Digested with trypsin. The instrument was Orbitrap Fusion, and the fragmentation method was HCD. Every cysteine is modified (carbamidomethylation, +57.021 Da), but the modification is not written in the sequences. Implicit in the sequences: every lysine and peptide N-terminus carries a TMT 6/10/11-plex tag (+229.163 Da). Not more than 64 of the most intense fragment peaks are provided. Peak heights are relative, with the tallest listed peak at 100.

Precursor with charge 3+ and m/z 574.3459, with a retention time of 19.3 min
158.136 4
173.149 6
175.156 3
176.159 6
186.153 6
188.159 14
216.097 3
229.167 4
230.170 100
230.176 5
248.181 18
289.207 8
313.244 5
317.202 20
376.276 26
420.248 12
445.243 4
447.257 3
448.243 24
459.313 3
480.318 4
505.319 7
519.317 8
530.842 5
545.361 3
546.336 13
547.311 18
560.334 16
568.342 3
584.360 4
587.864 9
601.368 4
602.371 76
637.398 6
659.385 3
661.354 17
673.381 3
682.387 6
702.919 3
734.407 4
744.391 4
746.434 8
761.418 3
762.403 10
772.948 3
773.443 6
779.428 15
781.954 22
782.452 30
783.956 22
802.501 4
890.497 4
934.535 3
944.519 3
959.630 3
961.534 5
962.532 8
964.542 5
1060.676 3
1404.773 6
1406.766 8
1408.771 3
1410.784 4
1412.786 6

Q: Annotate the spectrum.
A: y(1) 376.276; y(2) 505.319; y(3) 602.371; y(4) 959.630; y(4)(2+) 480.318; y(5) 1060.676; y(5)(2+) 530.842; y(6)(2+) 587.864; y(7)(2+) 637.398; y(8)(2+) 702.919; b(1) 317.202; b(2) 448.243; b(3) 547.311; b(4) 661.354; b(5) 762.403; b(6)(2+) 560.334; b(8)(2+) 673.381; y(3)-H2O 584.360; b(5)-H2O 744.391; a(1) 289.207; a(2) 420.248; a(3) 519.317; a(5) 734.407; precursor-H2O(3+) 568.342; internal NT 216.097; internal TK 459.313; tag ion 230.170

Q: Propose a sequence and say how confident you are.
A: SMVNTKPEK (prob. 0.99)

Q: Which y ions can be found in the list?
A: y1, y2, y3, y4, y5, y6, y7 and y8.

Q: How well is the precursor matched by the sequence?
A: The m/z calculates to 574.3460, so the error is -0.2 ppm.

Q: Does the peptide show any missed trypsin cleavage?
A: Zero.

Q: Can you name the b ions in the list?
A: b1, b2, b3, b4, b5, b6 and b8.